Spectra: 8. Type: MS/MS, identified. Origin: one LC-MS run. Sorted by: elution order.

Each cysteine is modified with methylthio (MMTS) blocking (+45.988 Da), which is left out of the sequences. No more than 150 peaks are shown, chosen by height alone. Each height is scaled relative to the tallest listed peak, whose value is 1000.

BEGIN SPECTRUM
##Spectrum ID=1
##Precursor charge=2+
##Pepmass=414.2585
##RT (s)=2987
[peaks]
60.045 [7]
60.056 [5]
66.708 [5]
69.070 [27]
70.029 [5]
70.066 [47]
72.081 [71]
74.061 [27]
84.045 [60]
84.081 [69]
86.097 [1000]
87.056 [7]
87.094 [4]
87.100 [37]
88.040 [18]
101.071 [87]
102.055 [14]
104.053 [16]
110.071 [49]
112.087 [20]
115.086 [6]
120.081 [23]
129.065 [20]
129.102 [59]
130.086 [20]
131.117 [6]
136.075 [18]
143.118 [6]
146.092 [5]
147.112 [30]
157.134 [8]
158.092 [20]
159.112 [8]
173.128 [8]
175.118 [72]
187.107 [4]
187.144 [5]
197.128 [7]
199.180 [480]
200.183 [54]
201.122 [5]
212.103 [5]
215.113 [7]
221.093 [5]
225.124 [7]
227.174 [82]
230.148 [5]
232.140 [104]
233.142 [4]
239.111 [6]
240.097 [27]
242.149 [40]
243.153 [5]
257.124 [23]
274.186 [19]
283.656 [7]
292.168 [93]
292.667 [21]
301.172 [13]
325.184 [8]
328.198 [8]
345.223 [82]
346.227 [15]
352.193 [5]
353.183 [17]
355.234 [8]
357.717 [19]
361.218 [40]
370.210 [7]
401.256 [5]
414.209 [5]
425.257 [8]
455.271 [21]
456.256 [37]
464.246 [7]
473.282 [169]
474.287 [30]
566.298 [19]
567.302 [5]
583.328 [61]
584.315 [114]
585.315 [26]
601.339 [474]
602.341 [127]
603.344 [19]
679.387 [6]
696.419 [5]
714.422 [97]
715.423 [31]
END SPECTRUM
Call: IIQQLGR (near certain)
Bonds covered: 6 of 6
Fragment matches: imm Q-NH3 (84.045), imm L/I (86.097), imm L/I isotope (87.100), imm Q (101.071), imm R-NH3 (112.087), y1-NH3 (158.092), y1 (175.118), a2 (199.180), a2 isotope (200.183), y2-NH3 (215.113), b2 (227.174), y2 (232.140), y2 isotope (233.142), internal-IQ (242.149), internal-IQ isotope (243.153), internal-QQ (257.124), y5^2 (301.172), y3-NH3 (328.198), y3 (345.223), y3 isotope (346.227), b3 (355.234), y6^2 (357.717), internal-IQQ (370.210), y4-H2O (455.271), y4-NH3 (456.256), y4 (473.282), y4 isotope (474.287), y5-NH3 (584.315), y5-NH3 isotope (585.315), y5 (601.339), y5 isotope (602.341), y5 2nd isotope (603.344), y6 (714.422), y6 isotope (715.423)

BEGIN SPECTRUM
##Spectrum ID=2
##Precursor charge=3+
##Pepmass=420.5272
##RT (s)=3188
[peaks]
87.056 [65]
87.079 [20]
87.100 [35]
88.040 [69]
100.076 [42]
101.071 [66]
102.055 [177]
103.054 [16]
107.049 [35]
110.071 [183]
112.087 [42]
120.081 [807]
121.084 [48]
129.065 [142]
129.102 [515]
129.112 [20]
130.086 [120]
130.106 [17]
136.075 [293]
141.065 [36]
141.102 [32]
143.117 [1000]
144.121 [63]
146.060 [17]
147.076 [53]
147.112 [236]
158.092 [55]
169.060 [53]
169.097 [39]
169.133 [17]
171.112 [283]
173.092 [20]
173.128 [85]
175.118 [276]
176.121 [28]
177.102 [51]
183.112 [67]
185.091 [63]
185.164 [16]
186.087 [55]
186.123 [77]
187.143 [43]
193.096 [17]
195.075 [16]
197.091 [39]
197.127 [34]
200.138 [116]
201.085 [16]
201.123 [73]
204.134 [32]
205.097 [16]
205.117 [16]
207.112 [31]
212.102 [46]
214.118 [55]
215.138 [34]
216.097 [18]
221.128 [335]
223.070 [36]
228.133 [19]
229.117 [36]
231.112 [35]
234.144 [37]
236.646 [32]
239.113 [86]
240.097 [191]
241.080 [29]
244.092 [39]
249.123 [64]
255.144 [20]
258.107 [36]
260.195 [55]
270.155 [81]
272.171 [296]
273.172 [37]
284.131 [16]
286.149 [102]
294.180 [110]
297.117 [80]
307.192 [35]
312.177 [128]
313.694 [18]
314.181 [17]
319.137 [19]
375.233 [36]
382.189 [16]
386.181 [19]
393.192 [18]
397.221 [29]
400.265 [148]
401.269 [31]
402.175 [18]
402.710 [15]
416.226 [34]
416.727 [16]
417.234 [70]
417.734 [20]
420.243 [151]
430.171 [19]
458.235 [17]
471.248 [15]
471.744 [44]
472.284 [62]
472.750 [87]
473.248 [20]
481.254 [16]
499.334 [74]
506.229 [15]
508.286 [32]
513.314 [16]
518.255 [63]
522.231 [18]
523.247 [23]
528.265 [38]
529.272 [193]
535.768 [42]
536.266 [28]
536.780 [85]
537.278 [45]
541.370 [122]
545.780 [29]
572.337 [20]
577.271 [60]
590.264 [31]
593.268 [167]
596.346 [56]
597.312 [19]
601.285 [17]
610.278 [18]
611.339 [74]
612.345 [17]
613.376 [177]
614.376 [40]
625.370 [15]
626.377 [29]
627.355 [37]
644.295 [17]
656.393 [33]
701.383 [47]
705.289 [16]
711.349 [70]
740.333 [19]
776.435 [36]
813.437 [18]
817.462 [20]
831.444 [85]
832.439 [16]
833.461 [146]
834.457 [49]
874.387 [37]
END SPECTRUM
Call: FTHYTSNDFK (near certain)
Bonds covered: 6 of 9
Fragment matches: imm N (87.056), imm D (88.040), imm H (110.071), imm F (120.081), imm F isotope (121.084), y1-H2O (129.102), y1-NH3 (130.086), y1-H2O isotope (130.106), imm Y (136.075), y1 (147.112), a2 (221.128), b2-H2O (231.112), b2 (249.123), y2 (294.180), b3 (386.181), internal-THY (402.175), y8^2 (506.229), y4 (523.247), y5-NH3 (593.268), y5 (610.278), y7 (874.387)

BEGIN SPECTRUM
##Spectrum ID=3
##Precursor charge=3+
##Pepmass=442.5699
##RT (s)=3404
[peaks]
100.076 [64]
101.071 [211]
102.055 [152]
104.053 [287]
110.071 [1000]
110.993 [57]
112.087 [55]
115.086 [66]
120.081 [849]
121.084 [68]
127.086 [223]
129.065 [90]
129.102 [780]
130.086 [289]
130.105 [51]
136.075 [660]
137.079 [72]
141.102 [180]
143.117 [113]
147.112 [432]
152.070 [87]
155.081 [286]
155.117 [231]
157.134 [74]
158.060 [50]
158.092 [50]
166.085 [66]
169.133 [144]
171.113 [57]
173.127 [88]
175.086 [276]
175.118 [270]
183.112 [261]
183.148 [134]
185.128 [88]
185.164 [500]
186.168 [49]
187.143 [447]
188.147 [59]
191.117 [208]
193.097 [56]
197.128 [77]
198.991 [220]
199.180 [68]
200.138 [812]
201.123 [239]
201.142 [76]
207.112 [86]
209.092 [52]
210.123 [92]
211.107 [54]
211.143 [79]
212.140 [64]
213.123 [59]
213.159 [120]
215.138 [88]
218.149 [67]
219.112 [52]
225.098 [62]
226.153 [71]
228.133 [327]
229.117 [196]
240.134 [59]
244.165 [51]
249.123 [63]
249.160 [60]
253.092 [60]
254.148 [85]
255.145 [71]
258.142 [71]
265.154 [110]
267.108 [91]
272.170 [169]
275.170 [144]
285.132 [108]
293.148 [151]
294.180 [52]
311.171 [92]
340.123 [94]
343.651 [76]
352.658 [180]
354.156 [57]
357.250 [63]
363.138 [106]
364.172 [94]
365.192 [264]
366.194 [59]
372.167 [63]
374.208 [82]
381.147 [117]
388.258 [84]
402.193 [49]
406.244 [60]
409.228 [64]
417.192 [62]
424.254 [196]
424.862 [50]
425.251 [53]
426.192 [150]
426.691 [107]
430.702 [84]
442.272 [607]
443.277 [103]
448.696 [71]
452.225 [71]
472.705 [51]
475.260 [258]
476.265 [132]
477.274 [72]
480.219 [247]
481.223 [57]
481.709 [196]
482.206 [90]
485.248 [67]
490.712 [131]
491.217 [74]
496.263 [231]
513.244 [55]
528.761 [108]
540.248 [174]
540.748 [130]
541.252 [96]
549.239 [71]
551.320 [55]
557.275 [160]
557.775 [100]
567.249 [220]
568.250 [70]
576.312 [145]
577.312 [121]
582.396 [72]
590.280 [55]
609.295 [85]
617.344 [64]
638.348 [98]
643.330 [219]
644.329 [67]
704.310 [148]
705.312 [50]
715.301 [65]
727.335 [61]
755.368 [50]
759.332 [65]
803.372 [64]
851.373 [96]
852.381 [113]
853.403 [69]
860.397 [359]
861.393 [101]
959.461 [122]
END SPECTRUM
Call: VLGPVGGHNSNFK (near certain)
Bonds covered: 8 of 12
Fragment matches: imm H (110.071), imm F (120.081), imm F isotope (121.084), y1-H2O (129.102), y1-NH3 (130.086), y1-H2O isotope (130.105), y1 (147.112), a2 (185.164), a2 isotope (186.168), b2 (213.159), internal-GPV (254.148), y2 (294.180), internal-GPVG (311.171), y7^2 (402.193), y8^2 (430.702), y10^2 (528.761), y11^2 (557.275), y11^2 isotope (557.775), y5 (609.295), y7 (803.372), y8 (860.397), y8 isotope (861.393), y9 (959.461)

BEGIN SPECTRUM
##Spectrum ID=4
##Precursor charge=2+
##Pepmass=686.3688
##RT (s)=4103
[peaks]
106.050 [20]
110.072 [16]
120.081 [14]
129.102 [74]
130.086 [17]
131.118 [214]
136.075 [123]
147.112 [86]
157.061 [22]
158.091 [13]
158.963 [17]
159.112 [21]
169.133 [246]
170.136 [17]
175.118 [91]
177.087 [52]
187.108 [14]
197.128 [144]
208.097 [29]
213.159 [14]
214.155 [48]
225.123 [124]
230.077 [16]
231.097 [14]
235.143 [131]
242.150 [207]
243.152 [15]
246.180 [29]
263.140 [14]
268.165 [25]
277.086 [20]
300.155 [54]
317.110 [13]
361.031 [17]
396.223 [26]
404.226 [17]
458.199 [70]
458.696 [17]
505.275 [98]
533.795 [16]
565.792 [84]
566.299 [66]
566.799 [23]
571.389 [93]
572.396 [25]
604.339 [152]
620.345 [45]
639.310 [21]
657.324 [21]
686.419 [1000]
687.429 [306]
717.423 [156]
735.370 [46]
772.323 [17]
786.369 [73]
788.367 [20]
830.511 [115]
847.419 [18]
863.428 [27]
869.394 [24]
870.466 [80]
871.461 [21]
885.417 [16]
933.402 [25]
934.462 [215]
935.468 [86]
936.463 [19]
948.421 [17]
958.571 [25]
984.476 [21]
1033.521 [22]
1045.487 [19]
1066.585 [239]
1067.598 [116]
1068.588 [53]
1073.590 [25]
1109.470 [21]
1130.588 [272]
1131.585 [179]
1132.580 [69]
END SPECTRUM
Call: IQPVAQDM(ox)NLVK (near certain)
Bonds covered: 8 of 11
Fragment matches: y1-H2O (129.102), y1-NH3 (130.086), y1 (147.112), a2 (214.155), b2-NH3 (225.123), b2 (242.150), b2 isotope (243.152), y2 (246.180), internal-PVA (268.165), internal-QPVA (396.223), y10-CH4SO^2 (533.795), y10^2 (565.792), y5 (620.345), y6 (735.370), y7 (863.428), y8-CH4SO (870.466), y8 (934.462), y8 isotope (935.468), y8 2nd isotope (936.463), y9 (1033.521), y10-CH4SO (1066.585), y10 (1130.588), y10 isotope (1131.585), y10 2nd isotope (1132.580)

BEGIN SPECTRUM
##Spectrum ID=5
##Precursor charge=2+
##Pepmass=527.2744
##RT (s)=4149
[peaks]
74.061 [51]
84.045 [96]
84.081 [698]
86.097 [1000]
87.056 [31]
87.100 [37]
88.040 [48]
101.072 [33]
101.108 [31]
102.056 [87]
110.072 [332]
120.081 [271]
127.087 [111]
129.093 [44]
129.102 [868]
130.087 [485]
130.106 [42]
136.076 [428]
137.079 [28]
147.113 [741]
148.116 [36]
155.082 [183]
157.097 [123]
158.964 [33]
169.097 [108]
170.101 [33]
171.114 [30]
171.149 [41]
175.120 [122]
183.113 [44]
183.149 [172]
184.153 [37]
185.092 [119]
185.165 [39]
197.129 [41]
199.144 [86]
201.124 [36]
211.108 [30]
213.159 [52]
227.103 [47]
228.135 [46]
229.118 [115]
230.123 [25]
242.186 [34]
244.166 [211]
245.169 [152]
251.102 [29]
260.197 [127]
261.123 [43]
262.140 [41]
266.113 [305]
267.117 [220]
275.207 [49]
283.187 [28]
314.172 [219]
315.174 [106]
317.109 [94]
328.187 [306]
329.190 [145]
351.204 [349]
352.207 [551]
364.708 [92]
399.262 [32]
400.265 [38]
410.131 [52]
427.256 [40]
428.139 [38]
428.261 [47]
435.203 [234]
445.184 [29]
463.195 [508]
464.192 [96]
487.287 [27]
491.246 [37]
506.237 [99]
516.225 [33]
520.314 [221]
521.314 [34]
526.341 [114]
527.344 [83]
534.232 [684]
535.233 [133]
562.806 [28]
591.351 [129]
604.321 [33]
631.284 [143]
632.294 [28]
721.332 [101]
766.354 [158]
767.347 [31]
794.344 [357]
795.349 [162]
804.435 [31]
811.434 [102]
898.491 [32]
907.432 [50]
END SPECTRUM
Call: (pyro)-QVDHAPYLK (near certain)
Bonds covered: 7 of 8
Fragment matches: a1 (84.045), imm K-NH3 (84.081), imm L/I (86.097), imm L/I isotope (87.100), imm D (88.040), imm Q (101.072), imm K (101.108), imm H (110.072), y1-H2O (129.102), y1-NH3 (130.087), y1-H2O isotope (130.106), imm Y (136.076), imm Y isotope (137.079), y1 (147.113), y1 isotope (148.116), internal-AP (169.097), internal-AP isotope (170.101), a2 (183.113), b2 (211.108), y2-H2O (242.186), y2 (260.197), internal-PY (261.123), y6^2 (364.708), a4 (435.203), b4-H2O (445.184), b4 (463.195), a5 (506.237), b5-H2O (516.225), y4 (520.314), y4 isotope (521.314), b5 (534.232), b5 isotope (535.233), y5 (591.351), b6 (631.284), a7 (766.354), b7 (794.344), b7 isotope (795.349), b8 (907.432)

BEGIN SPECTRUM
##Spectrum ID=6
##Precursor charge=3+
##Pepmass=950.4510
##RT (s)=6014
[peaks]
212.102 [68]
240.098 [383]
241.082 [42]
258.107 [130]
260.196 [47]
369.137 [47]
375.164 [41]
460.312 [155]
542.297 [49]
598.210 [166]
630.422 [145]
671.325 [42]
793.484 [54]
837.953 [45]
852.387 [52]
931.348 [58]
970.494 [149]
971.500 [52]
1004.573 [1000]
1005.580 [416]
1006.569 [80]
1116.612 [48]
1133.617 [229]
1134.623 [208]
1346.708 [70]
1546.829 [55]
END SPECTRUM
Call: EQENDEETAEKAENVEPNYGITVIK (very likely)
Bonds covered: 8 of 24
Fragment matches: internal-PN (212.102), b2-H2O (240.098), b2-NH3 (241.082), b2 (258.107), y2 (260.196), b3-H2O (369.137), internal-PNY (375.164), y4 (460.312), b5-H2O (598.210), y6 (630.422), y7 (793.484), y15^2 (837.953), y9 (1004.573), y9 isotope (1005.580), y10 (1133.617), y10 isotope (1134.623)

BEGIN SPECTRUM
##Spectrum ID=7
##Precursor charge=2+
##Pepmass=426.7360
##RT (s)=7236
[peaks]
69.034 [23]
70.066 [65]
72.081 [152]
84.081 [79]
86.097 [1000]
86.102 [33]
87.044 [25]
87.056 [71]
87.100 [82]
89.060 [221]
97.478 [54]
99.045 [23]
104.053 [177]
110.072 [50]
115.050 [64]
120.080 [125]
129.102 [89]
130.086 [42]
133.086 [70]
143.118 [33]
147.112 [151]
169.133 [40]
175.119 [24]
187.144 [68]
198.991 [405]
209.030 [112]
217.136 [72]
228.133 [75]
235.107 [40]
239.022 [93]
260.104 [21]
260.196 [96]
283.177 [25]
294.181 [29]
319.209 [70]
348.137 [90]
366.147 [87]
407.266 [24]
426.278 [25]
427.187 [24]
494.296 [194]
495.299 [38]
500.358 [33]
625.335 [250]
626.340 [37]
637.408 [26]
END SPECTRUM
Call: GGLMSFIK (near certain)
Bonds covered: 6 of 7
Fragment matches: imm K-NH3 (84.081), imm L/I (86.097), a2 (87.056), imm M (104.053), b2 (115.050), imm F (120.080), y1-H2O (129.102), y1-NH3 (130.086), y1 (147.112), b3 (228.133), internal-SF (235.107), y2 (260.196), internal-MSF-H2O (348.137), internal-MSF (366.147), y3 (407.266), y4 (494.296), y4 isotope (495.299), y5 (625.335), y5 isotope (626.340)

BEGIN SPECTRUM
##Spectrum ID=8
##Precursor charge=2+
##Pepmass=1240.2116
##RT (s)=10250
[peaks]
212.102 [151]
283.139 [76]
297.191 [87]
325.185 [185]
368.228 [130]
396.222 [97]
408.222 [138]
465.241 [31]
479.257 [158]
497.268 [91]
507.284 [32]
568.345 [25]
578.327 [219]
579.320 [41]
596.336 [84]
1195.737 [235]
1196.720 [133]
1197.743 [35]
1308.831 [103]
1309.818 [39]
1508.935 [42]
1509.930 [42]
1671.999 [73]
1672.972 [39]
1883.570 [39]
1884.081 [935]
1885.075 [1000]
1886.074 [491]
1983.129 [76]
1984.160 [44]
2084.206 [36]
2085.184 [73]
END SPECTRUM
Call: APNITVPDYSIIPTSVLVTLLPR (very likely)
Bonds covered: 8 of 22
Fragment matches: internal-PN (212.102), b3 (283.139), internal-PNI (325.185), y3-NH3 (368.228), b4 (396.222), b5-H2O (479.257), b5 (497.268), a6 (568.345), b6-H2O (578.327), b6-NH3 (579.320), b6 (596.336), y11 (1195.737), y12 (1308.831), y14 (1508.935), y14 isotope (1509.930), y15 (1671.999), y17 (1884.081), y17 isotope (1885.075), y17 2nd isotope (1886.074), y18 (1983.129), y19 (2084.206)

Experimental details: organism=Saccharomyces cerevisiae. The study tests an affinity resin built from a high-affinity ubiquitin-binding domain (OtUBD) for enriching ubiquitylated proteins from budding yeast lysates. One experiment compares OtUBD resin with a control resin under native and denaturing lysis. A second compares OtUBD-enriched ubiquitylomes of wild-type yeast with E3 ligase deletion strains (bre1Δ, pib1Δ) by label-free quantitation. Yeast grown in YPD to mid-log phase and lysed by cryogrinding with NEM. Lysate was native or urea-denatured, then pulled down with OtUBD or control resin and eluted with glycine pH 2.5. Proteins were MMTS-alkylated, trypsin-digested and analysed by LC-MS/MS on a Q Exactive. Recorded for this sample: material: whole cell lysate, affinity pulldown eluate; medium: YPD; time: mid-exponential phase. Peptides were generated by digestion with trypsin. The data come from Q Exactive.